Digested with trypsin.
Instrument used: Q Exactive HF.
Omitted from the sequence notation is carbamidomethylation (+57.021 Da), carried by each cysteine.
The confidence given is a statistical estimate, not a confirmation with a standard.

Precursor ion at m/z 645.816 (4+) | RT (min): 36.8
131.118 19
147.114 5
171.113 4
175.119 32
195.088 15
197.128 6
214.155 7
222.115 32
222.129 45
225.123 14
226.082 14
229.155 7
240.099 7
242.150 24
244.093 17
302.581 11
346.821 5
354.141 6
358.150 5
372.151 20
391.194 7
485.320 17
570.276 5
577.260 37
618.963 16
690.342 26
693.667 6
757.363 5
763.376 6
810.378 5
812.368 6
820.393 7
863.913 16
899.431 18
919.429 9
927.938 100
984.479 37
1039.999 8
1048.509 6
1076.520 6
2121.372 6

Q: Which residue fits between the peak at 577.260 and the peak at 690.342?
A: Here the gap is 113.082, a match for leucine or isoleucine (L/I) with its residue mass of 113.084.

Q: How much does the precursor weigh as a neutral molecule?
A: That works out to 2579.235 Da: (m/z − 1.00728) × 4.

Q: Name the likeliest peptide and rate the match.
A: LQNEQLGASNSRPTEQHLGESER
Confidence: very strong, 99%

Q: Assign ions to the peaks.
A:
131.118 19 ?
147.114 5 ?
171.113 4 internal LG
175.119 32 y1
195.088 15 ?
197.128 6 ?
214.155 7 a2
222.115 32 ?
222.129 45 ?
225.123 14 b2-NH3
226.082 14 internal NE-H2O
229.155 7 ?
240.099 7 ?
242.150 24 b2
244.093 17 internal NE
302.581 11 ?
346.821 5 ?
354.141 6 internal QNE-H2O
358.150 5 ?
372.151 20 internal QNE
391.194 7 y3
485.320 17 ?
570.276 5 ?
577.260 37 y5
618.963 16 y17 3+
690.342 26 y6
693.667 6 ?
757.363 5 ?
763.376 6 y13 2+
810.378 5 y7-NH3
812.368 6 ?
820.393 7 y14 2+
863.913 16 y15 2+
899.431 18 y16 2+
919.429 9 y17-NH3 2+
927.938 100 y17 2+
984.479 37 y18 2+
1039.999 8 y19-NH3 2+
1048.509 6 y19 2+
1076.520 6 ?
2121.372 6 ?

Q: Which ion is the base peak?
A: You are looking at y17 2+ at m/z 927.938, which corresponds to the last 17 residues (GASNSRPTEQHLGESER), charge 2+.